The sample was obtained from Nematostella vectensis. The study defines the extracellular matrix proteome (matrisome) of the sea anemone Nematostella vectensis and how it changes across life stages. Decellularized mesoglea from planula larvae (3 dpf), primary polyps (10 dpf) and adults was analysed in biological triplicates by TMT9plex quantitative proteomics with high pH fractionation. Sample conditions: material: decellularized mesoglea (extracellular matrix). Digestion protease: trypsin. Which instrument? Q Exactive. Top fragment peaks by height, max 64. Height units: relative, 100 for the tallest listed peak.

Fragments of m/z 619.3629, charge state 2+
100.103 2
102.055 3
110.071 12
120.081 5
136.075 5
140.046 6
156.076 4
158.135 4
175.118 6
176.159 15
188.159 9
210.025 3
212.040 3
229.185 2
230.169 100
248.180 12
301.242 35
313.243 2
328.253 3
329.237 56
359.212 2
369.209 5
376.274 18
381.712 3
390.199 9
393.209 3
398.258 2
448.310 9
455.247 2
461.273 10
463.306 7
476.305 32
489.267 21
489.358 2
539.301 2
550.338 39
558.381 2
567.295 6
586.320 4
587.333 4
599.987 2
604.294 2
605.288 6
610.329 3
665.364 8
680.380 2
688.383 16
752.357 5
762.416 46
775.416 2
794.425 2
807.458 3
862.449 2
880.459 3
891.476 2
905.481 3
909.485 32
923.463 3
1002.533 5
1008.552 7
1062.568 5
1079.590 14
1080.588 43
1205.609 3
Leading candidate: [+229.1629]-VFPDSSK[+229.1629]
Confidence: confident, 99%
Close rivals: none close
Modifications: a TMT 6/10/11-plex tag on the N-terminus and a TMT 6/10/11-plex tag on K7
Elemental formula: C51[13C]8H94N10[15N]2O16
Monoisotopic mass: 1236.7120 Da
Precursor mass error: -0.6 ppm
Matched intensity: 60%
Backbone bonds with an ion: 6 of 6
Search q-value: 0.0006
Protein: Fibronectin type-III domain-containing protein (NEMVEDRAFT_v1g245242, A7SH50)
Organism: Nematostella vectensis
Order not fixed by the main ion series: none
Fragment assignments: 376.274 -> y1 | 463.306 -> y2 | 550.338 -> y3 | 665.364 -> y4 | 762.416 -> y5 | 381.712 -> y5^2 | 909.485 -> y6 | 455.247 -> y6^2 | 329.237 -> b1 | 476.305 -> b2 | 688.383 -> b4 | 775.416 -> b5 | 862.449 -> b6 | 891.476 -> y6-H2O | 301.242 -> a1 | 448.310 -> a2 | 120.081 -> immonium F | 230.169 -> tag ion